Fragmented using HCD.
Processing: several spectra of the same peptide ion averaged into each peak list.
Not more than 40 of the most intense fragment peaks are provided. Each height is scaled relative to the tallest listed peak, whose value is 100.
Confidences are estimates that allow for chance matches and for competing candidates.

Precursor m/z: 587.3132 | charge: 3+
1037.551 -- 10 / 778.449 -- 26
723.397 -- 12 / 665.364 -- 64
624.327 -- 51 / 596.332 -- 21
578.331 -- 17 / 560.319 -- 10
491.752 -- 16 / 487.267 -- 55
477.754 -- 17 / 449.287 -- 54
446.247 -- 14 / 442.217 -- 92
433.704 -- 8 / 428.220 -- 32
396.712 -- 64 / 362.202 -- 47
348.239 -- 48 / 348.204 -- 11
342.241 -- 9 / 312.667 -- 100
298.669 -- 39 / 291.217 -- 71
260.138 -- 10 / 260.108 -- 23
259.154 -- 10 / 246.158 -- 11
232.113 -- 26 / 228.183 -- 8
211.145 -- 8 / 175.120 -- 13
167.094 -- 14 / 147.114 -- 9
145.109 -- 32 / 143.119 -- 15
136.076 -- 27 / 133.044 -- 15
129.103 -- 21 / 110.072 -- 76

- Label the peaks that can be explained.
  b4++ at 312.667, b6++ at 442.217, Imm-H at 110.072, y1 at 291.217, y5 at 665.364, b3 at 487.267, y3 at 449.287, b4 at 624.327, y2 at 348.239, b5++ at 362.202, whole tag at 145.109, int VC(+57.02)-CO at 232.113, y6 at 778.449, int VC(+57.02) at 260.108, a4 at 596.332, y4 at 578.331, b7++ at 491.752, Imm-C(cam) at 133.044, b5 at 723.397, y4-H2O at 560.319, b1 at 260.138, y8 at 1037.551, b6-NH3++ at 433.704

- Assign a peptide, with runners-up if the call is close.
  (+144.10)-DLNHVC(+57.02)VISETGK(+144.10)
Match confidence: confident

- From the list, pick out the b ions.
  b1, b3, b4, b5, b6 and b7.

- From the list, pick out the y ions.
  y1, y2, y3, y4, y5, y6 and y8.

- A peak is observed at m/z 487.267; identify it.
  m/z 487.267 is b3: the first 3 residues (DLN), charge 1+.